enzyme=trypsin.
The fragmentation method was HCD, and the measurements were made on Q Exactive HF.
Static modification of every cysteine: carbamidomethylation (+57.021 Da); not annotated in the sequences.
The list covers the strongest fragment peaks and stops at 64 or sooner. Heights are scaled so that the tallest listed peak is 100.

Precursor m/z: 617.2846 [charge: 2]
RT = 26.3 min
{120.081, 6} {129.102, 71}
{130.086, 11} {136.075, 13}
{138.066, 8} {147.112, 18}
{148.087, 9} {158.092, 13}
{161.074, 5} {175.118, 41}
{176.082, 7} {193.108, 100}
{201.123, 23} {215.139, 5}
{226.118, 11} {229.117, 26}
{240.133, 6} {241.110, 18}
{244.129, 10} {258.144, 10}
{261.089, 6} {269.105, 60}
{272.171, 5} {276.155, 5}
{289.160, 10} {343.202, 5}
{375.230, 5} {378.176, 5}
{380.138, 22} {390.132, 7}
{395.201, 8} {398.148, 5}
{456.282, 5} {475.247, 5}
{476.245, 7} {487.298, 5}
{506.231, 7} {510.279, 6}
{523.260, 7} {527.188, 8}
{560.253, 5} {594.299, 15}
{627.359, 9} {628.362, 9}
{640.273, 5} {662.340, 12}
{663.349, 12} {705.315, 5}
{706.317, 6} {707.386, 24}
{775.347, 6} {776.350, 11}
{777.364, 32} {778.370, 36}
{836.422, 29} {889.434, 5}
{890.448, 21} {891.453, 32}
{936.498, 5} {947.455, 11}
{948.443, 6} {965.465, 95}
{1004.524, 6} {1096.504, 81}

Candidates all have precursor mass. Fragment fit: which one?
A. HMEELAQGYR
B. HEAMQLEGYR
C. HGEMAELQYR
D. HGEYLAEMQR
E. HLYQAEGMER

(A)

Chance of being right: 99%
Peaks accounted for:
175.118	y1
395.201	y3
523.260	y4
594.299	y5
707.386	y6
836.422	y7
965.465	y8
1096.504	y9
269.105	b2
398.148	b3
527.188	b4
640.273	b5
158.092	y1-NH3
378.176	y3-NH3
506.231	y4-NH3
947.455	y8-H2O
948.443	y8-NH3
380.138	b3-H2O
241.110	a2
261.089	internal ME
390.132	internal MEE
136.075	Imm-Y
Probable co-eluting peptide: VDKLDASESLR (2+), giving y3 375.230, b4 456.282, y6 662.340, y8 890.448